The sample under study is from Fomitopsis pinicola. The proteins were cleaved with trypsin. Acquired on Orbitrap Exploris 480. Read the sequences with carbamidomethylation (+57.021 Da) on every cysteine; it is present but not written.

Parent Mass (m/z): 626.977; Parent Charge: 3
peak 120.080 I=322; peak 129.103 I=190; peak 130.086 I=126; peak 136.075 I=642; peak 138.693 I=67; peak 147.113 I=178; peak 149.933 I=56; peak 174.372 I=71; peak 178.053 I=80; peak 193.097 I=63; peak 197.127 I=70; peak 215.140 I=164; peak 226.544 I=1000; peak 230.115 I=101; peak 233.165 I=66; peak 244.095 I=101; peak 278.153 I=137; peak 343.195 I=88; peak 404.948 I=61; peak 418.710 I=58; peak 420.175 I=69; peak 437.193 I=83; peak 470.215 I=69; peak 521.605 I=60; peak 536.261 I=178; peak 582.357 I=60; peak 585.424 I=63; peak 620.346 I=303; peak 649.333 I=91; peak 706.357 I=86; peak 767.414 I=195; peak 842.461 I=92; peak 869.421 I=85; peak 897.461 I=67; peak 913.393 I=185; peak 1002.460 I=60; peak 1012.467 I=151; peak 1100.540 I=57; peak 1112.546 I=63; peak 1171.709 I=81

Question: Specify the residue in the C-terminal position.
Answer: Lysine [K].

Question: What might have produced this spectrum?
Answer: NGQHVLGYNEFTQLMK
Match confidence: 0.99

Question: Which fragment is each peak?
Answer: imm(Y) 136.075, imm(F) 120.080, y5 620.346, y6 767.414, y1-H2O 129.103, y1 147.113, b5 536.261, y2 278.153, y1-NH3 130.086, int(TQ) 230.115, int(NE) 244.095, b6 649.333, b7 706.357, b8 869.421, b4 437.193